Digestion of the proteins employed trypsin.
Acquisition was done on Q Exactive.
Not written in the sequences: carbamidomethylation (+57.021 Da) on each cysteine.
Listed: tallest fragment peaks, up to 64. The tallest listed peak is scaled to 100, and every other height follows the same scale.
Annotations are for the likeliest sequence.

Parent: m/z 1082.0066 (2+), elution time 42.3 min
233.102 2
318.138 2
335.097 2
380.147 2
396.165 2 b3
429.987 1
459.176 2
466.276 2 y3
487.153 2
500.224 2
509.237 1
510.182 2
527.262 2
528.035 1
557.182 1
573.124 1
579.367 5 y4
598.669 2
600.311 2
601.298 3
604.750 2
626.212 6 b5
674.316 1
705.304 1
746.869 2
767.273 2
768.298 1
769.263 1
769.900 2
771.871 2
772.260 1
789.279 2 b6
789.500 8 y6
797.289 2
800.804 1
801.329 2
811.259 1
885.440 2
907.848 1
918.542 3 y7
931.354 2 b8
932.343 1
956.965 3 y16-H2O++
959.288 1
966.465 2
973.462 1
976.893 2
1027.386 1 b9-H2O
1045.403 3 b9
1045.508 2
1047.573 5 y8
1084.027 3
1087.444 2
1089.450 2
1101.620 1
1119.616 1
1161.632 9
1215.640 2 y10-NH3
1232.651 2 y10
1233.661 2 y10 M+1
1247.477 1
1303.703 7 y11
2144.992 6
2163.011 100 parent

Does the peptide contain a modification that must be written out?
None to report.

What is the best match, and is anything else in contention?
* TMYDDYAANAEEPIIYKR - 0.99

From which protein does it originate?
Mitochondrial NADH:ubiquinone oxidoreductase 16 kDa subunit (CHLRE_08g378050v5, Q6QAY0), residues 48 to 65.

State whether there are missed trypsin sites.
Cleavage did not occur after K17; the total is 1.